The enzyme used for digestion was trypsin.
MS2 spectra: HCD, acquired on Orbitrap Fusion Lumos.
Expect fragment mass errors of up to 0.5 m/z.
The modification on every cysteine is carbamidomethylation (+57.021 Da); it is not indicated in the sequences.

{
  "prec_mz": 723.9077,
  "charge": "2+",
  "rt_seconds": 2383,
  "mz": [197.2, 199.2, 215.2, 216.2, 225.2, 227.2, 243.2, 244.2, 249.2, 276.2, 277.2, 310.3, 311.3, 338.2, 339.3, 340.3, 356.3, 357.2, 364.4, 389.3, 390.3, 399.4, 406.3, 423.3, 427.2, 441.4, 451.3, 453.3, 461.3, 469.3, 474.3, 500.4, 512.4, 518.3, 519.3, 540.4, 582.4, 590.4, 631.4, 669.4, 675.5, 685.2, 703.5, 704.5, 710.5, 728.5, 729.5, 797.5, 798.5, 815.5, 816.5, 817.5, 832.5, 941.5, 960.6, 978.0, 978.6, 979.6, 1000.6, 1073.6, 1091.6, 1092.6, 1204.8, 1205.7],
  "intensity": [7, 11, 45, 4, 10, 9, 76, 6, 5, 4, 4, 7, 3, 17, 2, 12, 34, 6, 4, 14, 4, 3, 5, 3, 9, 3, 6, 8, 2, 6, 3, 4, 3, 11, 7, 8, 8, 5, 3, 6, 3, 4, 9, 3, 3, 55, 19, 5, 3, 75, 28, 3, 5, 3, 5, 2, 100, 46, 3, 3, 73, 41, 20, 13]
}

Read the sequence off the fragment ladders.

A neutral mass of 1445.801 Da follows from the precursor at m/z 723.9077 with charge 2+.

y ladder from the C-terminus, baseline water + proton = 19.018:
y2 276.2: +257.2 = a gap that fits A + W, or C(+57.02) + P, or E + K/Q, or R + T (order open)
y3 389.3: +113.1 = L/I
y4 518.3: +129.0 = E
y5 631.4: +113.1 = L/I
y6 728.5: +97.1 = P
y7 815.5: +87.0 = S
y8 978.6: +163.1 = Y
y9 1091.6: +113.0 = L/I
y10 1204.8: +113.2 = L/I
The last y ion falls 242.0 short of MH+, which corresponds to a gap that fits E + L/I, or K/Q + N (order open)

b series | from N-terminus | start H+ (1.007):
b2 243.2: +242.2 = a gap that fits E + L/I, or K/Q + N (order open)
b3 356.3: +113.1 = L/I
b4 469.3: +113.0 = L/I
b 816.5: +347.2 = residues left unassigned

Combined: <242.2>LLYSPLEL<257.2>. These steps give only the mass of each gap. Each L may be isoleucine.

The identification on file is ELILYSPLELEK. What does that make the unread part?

The gap of 242.2 is EL, calculated 242.127.
The gap of 257.2 is EK, calculated 257.138.
Total: 1445.802 Da calculated, 1445.801 Da from the precursor.

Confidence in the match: very strong
Identified fragments:
276.2	y2 +EK
389.3	y3 +L
518.3	y4 +E
631.4	y5 +L
728.5	y6 +P
815.5	y7 +S
978.6	y8 +Y
1091.6	y9 +L
1204.8	y10 +I
243.2	b2 +EL
356.3	b3 +I
469.3	b4 +L
816.5	b7 +YSP
500.4	y4-H2O
710.5	y6-H2O
797.5	y7-H2O
960.6	y8-H2O
1073.6	y9-H2O
225.2	b2-H2O
338.2	b3-H2O
451.3	b4-H2O
215.2	a2
441.4	a4
357.2	b3 M+1
390.3	y3 M+1
729.5	y6 M+1
817.5	b7 M+1
979.6	y8 M+1
1092.6	y9 M+1
1205.7	y10 M+1